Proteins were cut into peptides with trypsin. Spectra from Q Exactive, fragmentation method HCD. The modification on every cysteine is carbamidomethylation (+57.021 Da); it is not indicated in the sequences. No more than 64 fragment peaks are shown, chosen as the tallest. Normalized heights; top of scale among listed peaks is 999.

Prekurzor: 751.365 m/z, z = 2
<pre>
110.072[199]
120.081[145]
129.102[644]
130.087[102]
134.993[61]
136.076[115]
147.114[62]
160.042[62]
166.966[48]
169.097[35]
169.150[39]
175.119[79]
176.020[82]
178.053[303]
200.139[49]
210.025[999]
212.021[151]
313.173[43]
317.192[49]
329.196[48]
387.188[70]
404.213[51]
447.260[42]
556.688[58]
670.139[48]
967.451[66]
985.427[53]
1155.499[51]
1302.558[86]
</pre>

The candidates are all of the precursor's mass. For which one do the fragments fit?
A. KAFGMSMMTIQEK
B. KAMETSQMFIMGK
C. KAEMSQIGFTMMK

(A)
The counts of b and y ions that match are 6 for A, 2 for B and 2 for C.

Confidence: near certain
Identified fragments:
| m/z | ion |
|---|---|
| 147.114 | y1 |
| 404.213 | y3 |
| 967.451 | y8 |
| 1155.499 | y10 |
| 200.139 | b2 |
| 985.427 | b9 |
| 129.102 | y1-18 |
| 130.087 | y1-17 |
| 387.188 | y3-17 |
| 329.196 | b3-18 |
| 120.081 | immonium F |